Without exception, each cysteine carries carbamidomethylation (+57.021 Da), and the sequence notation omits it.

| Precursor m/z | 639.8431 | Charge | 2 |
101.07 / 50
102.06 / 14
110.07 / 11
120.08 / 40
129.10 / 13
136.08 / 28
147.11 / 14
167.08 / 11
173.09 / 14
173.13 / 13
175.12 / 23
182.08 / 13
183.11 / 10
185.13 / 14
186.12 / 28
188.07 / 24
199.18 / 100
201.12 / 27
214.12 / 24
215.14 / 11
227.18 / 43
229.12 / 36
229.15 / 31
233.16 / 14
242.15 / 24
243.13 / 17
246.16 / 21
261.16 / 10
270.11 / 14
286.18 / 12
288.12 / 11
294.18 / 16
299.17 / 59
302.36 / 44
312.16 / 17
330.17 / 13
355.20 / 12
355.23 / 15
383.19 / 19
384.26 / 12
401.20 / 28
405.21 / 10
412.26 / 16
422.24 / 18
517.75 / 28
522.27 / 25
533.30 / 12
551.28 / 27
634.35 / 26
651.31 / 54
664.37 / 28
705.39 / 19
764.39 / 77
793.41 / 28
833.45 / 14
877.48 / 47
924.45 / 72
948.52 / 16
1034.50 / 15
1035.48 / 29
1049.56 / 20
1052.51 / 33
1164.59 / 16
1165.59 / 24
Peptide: ILQMELEQFK - 99%
Chemical formula: C58H95N13O17S
Calculated mass: 1277.6690 Da
Precursor mass error: +2.1 ppm
Order not shown by the fragments: none
Labelled peaks:
m/z 101.07: Q immonium
m/z 102.06: E immonium
m/z 120.08: F immonium
m/z 129.10: y1-H2O
m/z 147.11: y1
m/z 199.18: a2
m/z 227.18: b2
m/z 294.18: y2
m/z 355.23: b3
m/z 405.21: y3-NH3
m/z 422.24: y3
m/z 517.75: y8-H2O²⁺
m/z 551.28: y4
m/z 664.37: y5
m/z 793.41: y6
m/z 924.45: y7
m/z 1034.50: y8-H2O
m/z 1035.48: y8-NH3
m/z 1052.51: y8
m/z 1165.59: y9

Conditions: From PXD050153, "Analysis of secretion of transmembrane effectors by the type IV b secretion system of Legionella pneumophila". The sample under study is from Legionella pneumophila. Digestion was done with trypsin. The mass spectrometer used was Q Exactive, with HCD as the fragmentation method.